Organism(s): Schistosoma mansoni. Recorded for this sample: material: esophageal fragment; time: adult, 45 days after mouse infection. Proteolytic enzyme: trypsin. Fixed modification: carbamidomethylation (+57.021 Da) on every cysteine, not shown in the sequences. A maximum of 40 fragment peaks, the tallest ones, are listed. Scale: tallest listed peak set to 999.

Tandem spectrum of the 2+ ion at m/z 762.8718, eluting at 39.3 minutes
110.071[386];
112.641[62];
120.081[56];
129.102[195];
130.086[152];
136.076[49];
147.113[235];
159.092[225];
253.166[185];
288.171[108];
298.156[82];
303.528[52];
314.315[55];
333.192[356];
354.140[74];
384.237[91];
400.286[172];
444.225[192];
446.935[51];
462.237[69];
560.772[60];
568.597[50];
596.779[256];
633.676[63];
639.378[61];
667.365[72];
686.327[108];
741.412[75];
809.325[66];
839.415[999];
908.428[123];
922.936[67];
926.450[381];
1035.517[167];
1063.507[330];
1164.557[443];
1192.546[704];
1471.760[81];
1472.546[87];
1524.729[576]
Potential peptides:
1. LRNPWGDSHEWK (prob. 0.99)
Modifications: none
Calculated mass: 1523.7270 Da
Share of listed intensity explained: 83%
Bond coverage: 7 of 11
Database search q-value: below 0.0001
Neutral mass: 1523.729 Da
Fragment ions: H immonium (110.071), y1-H2O+ (129.102), y1-NH3+ (130.086), y1+ (147.113), W immonium (159.092), b2-NH3+ (253.166), y2+ (333.192), internal SHE (354.140), b3+ (384.237), y3-H2O+ (444.225), y3+ (462.237), b10++ (596.779), b5+ (667.365), y5+ (686.327), b7+ (839.415), b8-H2O+ (908.428), b8+ (926.450), a9+ (1035.517), b9+ (1063.507), a10+ (1164.557), b10+ (1192.546), p+ (1524.729)